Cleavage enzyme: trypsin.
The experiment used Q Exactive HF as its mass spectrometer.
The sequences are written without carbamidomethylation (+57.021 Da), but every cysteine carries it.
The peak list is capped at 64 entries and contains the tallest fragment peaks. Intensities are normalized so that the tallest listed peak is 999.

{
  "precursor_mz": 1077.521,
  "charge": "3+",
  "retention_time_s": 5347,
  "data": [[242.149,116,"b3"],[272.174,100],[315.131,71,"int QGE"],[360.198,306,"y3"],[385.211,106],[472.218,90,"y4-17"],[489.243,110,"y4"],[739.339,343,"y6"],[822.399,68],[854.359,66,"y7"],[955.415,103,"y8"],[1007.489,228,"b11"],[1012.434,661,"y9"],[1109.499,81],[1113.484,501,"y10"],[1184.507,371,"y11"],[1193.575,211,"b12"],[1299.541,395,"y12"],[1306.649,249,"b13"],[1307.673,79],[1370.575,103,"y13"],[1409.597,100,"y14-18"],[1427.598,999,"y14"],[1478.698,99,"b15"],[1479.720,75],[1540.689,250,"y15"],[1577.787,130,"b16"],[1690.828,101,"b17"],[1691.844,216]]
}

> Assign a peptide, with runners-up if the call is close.
GALQGEGAHSVWIGDVLIGADATGTDSYEANR - 99%

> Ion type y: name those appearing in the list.
y3, y4, y6, y7, y8, y9, y10, y11, y12, y13, y14 and y15.